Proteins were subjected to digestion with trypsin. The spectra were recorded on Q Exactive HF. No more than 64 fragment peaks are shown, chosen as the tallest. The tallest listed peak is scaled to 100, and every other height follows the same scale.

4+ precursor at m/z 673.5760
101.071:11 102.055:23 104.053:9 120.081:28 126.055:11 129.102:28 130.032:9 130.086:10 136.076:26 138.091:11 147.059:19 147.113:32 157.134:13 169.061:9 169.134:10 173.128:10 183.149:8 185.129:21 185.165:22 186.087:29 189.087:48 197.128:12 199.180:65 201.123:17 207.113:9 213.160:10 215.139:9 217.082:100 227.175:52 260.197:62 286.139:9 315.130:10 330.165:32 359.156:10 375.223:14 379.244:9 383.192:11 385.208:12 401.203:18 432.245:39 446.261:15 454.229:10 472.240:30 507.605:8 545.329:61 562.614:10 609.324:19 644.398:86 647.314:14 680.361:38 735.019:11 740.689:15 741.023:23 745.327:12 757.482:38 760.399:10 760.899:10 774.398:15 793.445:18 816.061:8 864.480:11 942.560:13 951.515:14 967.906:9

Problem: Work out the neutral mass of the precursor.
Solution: Neutral mass: 2690.275 Da; formula: (m/z − 1.00728) × 4.

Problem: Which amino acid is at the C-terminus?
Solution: The residue is lysine (K).

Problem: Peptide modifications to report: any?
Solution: None to report.

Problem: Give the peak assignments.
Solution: 147.11 [y1], 260.20 [y2], 375.22 [y3], 432.25 [y4], 545.33 [y5], 644.40 [y6], 757.48 [y7], 379.24 [y7(2+)], 942.56 [y9], 740.69 [y20(3+)], 217.08 [b2], 330.17 [b3], 401.20 [b4], 472.24 [b5], 745.33 [b14(2+)], 967.91 [b18(2+)], 129.10 [y1-H2O], 130.09 [y1-NH3], 383.19 [b4-H2O], 454.23 [b5-H2O], 189.09 [a2], 157.13 [int IA-CO], 185.13 [int IA], 185.17 [int IV-CO], 186.09 [int GQ], 213.16 [int IV], 286.14 [int IGD], 315.13 [int EGQ], 385.21 [int EIAA], 101.07 [immonium Q], 102.06 [immonium E], 104.05 [immonium M], 741.02 [y20(3+) isotope]

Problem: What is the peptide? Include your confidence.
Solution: SEIAAPSSEMKNDEMEGQIVIGDLK (confidence 99%)

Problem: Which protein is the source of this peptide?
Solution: Alkaline phosphatase synthesis transcriptional regulatory protein PhoP (phoP, P13792), residues 121 to 145.

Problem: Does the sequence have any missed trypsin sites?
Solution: 1 missed, following K11.